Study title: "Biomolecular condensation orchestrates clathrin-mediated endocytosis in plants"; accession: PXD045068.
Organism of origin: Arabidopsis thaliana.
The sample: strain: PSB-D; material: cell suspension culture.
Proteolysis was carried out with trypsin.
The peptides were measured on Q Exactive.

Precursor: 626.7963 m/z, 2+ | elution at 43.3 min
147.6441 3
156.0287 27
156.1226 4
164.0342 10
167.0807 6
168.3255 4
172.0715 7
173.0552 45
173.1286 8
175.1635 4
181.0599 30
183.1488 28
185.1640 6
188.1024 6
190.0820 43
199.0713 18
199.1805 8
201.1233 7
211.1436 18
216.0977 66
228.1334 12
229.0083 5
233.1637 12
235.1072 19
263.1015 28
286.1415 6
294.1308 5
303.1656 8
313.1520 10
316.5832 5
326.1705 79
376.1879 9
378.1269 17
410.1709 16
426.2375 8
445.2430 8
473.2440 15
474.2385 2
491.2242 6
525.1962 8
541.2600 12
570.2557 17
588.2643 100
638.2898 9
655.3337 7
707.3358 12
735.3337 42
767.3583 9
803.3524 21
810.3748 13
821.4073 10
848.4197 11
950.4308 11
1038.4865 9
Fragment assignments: 190.0820 = y2 +NG; 303.1656 = y3 +L; 216.0977 = b2 +SQ; 313.1520 = b3 +P; 426.2375 = b4 +I; 541.2600 = b5 +D; 803.3524 = b7 +FD; 950.4308 = b8 +F; 172.0715 = y2-H2O; 173.0552 = y2-NH3; 286.1415 = y3-NH3; 199.0713 = b2-NH3; 188.1024 = a2; 326.1705 = PID internal; 376.1879 = IDF internal; 378.1269 = DFD internal; 410.1709 = FDF internal; 525.1962 = DFDF internal; 588.2643 = PIDFD internal; 735.3337 = PIDFDF internal
Ranked matches:
* SQPIDFDFLNG	near certain
Modifications: none; Precursor mass error: +0.7 ppm; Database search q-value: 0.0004; Order not fixed by the main ion series: S1-Q2, F6-D7, N10-G11